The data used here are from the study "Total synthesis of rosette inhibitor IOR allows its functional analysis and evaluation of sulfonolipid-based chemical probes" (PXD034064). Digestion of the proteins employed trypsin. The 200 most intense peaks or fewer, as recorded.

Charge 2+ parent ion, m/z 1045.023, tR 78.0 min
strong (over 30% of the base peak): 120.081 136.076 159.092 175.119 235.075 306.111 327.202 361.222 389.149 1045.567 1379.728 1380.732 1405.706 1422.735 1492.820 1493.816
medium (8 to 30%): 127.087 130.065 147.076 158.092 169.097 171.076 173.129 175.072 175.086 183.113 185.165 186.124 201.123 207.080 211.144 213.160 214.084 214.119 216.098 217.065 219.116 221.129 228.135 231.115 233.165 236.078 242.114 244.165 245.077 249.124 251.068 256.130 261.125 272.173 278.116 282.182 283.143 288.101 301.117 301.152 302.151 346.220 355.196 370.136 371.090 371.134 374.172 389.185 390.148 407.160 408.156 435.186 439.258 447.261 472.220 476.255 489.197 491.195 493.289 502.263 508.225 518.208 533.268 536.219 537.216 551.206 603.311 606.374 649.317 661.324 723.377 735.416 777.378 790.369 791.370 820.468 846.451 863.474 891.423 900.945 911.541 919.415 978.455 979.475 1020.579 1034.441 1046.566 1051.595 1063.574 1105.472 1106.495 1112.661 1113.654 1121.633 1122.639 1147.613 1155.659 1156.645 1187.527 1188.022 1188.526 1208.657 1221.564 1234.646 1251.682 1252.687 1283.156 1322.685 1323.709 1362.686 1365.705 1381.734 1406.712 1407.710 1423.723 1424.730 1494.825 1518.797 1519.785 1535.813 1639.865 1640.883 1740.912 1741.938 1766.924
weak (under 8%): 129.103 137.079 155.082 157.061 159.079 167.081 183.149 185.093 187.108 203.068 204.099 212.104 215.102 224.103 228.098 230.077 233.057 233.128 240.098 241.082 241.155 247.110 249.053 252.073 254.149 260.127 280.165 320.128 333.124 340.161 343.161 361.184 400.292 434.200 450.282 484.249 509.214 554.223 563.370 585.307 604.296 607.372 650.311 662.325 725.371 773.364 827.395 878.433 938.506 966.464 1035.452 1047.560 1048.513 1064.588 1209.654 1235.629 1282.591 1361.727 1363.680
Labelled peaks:
- y1, 175.119
- y2, 346.220
- y3, 493.289
- y4, 606.374
- y5, 735.416
- y6, 863.474
- y11, 1365.705
- y12, 1422.735
- y13, 1535.813
- b2, 235.075
- b3, 306.111
- b4, 407.160
- b5, 554.223
- y1-NH3, 158.092
- y6-NH3, 846.451
- y9-NH3, 1147.613
- y10-NH3, 1234.646
- y12-NH3, 1405.706
- y13-NH3, 1518.797
- y15-NH3, 1766.924
- b2-CH4SO, 171.076
- b2-H2O, 217.065
- b3-CH4SO, 242.114
- b3-H2O, 288.101
- b4-CH4SO, 343.161
- b4-H2O, 389.149
- b5-H2O, 536.219
- b6-CH4SO, 603.311
- a2, 207.080
- a3, 278.116
- imm. F, 120.081
- b2+i, 236.078
- b4-H2O+i, 390.148
- y4+i, 607.372
- y12-NH3+i, 1406.712
- y12-NH3+2i, 1407.710
Putative peptide: M[Oxidation]SATFIGNSTSIQELFK[Carbamyl]R (strong, 90%)
Monoisotopic mass: 2088.0310 Da
Bonds covered: 12 of 17
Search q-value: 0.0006
Observed mass: 2088.031 Da